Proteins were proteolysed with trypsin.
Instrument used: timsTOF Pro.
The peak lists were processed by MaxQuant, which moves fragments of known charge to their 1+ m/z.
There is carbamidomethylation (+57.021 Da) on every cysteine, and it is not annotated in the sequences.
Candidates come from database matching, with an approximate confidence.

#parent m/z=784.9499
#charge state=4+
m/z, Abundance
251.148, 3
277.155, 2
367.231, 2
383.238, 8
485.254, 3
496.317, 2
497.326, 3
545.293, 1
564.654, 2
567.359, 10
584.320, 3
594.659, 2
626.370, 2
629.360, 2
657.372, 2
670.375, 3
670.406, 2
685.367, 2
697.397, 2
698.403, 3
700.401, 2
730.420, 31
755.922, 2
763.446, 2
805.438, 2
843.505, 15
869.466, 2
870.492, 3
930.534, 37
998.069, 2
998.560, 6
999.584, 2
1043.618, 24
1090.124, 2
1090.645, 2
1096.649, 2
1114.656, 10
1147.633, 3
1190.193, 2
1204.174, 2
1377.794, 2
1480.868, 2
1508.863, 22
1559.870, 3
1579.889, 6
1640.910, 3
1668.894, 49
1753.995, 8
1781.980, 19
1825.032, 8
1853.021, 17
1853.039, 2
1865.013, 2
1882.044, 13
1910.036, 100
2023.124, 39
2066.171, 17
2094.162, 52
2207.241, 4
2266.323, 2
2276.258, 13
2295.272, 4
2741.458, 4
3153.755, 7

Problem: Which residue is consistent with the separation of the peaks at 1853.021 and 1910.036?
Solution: A gap of 57.015 fits glycine (G), residue mass 57.021.

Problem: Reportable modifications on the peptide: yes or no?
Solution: No modifications to list.

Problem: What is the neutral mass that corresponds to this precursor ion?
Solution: A neutral mass of 3135.770 Da follows from (m/z − 1.00728) × 4.

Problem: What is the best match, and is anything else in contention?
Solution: GTTWRSPGLVRLALCLAGLALSLYALHVK (confidence 99%)

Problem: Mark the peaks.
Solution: y3 at 383.238, y4 at 496.317, y5 at 567.359, y6 at 730.420, y7 at 843.505, y8 at 930.534, y9 at 1043.618, y10 at 1114.656, b13^2+ at 698.403, b14 at 1508.863, b15 at 1668.894, b16 at 1781.980, b16^3+ at 594.659, b17 at 1853.021, b18 at 1910.036, b19 at 2023.124, b20 at 2094.162, b21 at 2207.241, b22^2+ at 1147.633, b23^2+ at 1204.174, y10-H2O at 1096.649, y27-H2O^2+ at 1480.868, b22-H2O at 2276.258, a18 at 1882.044, a20 at 2066.171, LH internal at 251.148, LY internal at 277.155, PGLV internal at 367.231

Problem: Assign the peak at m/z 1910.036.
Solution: Identity of m/z 1910.036: b18 - the first 18 residues (GTTWRSPGLVRLALCLAG), charge 1+.

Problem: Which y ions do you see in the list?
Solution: y3, y4, y5, y6, y7, y8, y9 and y10.